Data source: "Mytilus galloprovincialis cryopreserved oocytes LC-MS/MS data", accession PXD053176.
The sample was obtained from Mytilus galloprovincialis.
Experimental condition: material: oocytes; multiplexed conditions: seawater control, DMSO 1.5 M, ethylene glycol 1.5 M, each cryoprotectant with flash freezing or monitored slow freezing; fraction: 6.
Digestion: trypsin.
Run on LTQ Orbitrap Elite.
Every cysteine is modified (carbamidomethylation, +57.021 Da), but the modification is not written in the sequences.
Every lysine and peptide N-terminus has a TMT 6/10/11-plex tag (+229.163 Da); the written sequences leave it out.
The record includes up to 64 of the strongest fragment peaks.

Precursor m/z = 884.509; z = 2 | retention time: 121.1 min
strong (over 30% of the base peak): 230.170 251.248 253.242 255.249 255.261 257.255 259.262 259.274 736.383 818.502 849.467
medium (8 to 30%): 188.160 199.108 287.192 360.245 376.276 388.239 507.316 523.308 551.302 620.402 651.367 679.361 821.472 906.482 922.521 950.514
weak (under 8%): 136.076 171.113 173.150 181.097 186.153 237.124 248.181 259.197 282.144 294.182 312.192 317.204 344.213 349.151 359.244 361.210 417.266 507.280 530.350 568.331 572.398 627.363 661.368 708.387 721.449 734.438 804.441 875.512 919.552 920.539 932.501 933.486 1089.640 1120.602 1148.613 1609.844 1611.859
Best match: GTYQGLTPTIMK
How sure: very high, 99%
Chemical formula: C74[13C]8H136N16[15N]2O22S
Calculated monoisotopic mass: 1767.0006 Da
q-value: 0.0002
From protein: Citrate transport protein (MGAL_10B017470, A0A8B6GQ82)
Organism: Mytilus galloprovincialis
Observed mass: 1767.003 Da
Residues the ladder does not order: none
Interpreted peaks: Imm-Y 136.076, whole tag 230.170, a_1 259.197, b_1 287.192, internal LTP-H2O 294.182, internal LTP 312.192, internal YQG 349.151, a_2 360.245, y_1 376.276, b_2 388.239, y_2 507.316, a_3 523.308, b_3 551.302, y_3 620.402, a_4 651.367, b_4 679.361, a_5 708.387, y_4 721.449, b_5 736.383, y_5 818.502, a_6 821.472, b_6 849.467, y_6 919.552, a_7 922.521, b_7-H2O 932.501, b_7-NH3 933.486, b_7 950.514, b_9 1148.613